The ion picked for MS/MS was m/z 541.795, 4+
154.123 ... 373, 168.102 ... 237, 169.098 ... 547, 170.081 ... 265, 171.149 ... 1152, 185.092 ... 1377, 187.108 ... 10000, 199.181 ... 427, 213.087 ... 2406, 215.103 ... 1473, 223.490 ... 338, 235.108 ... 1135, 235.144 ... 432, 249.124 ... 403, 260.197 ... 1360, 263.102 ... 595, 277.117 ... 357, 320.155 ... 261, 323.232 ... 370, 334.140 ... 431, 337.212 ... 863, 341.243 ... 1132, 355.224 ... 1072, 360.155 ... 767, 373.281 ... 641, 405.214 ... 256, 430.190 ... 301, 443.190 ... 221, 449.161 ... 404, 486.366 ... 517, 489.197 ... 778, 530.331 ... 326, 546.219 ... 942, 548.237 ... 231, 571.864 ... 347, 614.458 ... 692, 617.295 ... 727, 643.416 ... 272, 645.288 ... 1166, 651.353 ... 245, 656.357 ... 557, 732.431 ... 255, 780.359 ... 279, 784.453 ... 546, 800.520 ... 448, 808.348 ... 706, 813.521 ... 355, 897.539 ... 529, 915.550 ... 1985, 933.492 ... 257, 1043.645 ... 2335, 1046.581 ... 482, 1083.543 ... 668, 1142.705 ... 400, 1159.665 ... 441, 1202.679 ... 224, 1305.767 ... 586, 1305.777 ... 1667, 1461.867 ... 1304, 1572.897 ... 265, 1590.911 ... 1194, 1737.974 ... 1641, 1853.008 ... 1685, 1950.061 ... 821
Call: DVPDFEGVYVKDADKLIIK, near certain
PTMs: none | Chemical formula: C100H158N22O31 | Observed mass: 2163.151 Da
Labelled peaks:
154.123 ... 373 [none], 168.102 ... 237 [none], 169.098 ... 547 [none], 170.081 ... 265 [none], 171.149 ... 1152 [none], 185.092 ... 1377 [int. PD-CO], 187.108 ... 10000 [a2+], 199.181 ... 427 [none], 213.087 ... 2406 [int. PD], 215.103 ... 1473 [b2+], 223.490 ... 338 [none], 235.108 ... 1135 [int. DF-CO], 235.144 ... 432 [none], 249.124 ... 403 [int. FE-CO], 260.197 ... 1360 [y2+], 263.102 ... 595 [int. DF], 277.117 ... 357 [int. FE], 320.155 ... 261 [none], 323.232 ... 370 [none], 334.140 ... 431 [int. FEG], 337.212 ... 863 [none], 341.243 ... 1132 [none], 355.224 ... 1072 [none], 360.155 ... 767 [int. PDF], 373.281 ... 641 [y3+], 405.214 ... 256 [none], 430.190 ... 301 [int. KDAD], 443.190 ... 221 [none], 449.161 ... 404 [none], 486.366 ... 517 [y4+], 489.197 ... 778 [int. PDFE], 530.331 ... 326 [none], 546.219 ... 942 [int. PDFEG], 548.237 ... 231 [none], 571.864 ... 347 [y10++], 614.458 ... 692 [y5+], 617.295 ... 727 [none], 643.416 ... 272 [none], 645.288 ... 1166 [int. PDFEGV], 651.353 ... 245 [none], 656.357 ... 557 [none], 732.431 ... 255 [none], 780.359 ... 279 [none], 784.453 ... 546 [none], 800.520 ... 448 [y7+], 808.348 ... 706 [none], 813.521 ... 355 [none], 897.539 ... 529 [y8-H2O+], 915.550 ... 1985 [y8+], 933.492 ... 257 [none], 1043.645 ... 2335 [y9+], 1046.581 ... 482 [none], 1083.543 ... 668 [none], 1142.705 ... 400 [y10+], 1159.665 ... 441 [none], 1202.679 ... 224 [none], 1305.767 ... 586 [none], 1305.777 ... 1667 [y11+], 1461.867 ... 1304 [y13+], 1572.897 ... 265 [y14-H2O+], 1590.911 ... 1194 [y14+], 1737.974 ... 1641 [y15+], 1853.008 ... 1685 [y16+], 1950.061 ... 821 [y17+]

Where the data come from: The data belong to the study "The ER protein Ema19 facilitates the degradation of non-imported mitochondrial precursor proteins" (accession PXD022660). The study's record names Chlamydomonas reinhardtii and Saccharomyces cerevisiae. Sample conditions: material: cell lysate; medium: full medium with 2% glucose; extract: GFP-Trap co-immunoprecipitation, on-bead tryptic digest. Protease for the digest: trypsin. Acquisition instrument: Q Exactive HF. These are deconvoluted peaks, so an ion of higher charge, the precursor included, can appear at its 1+ m/z.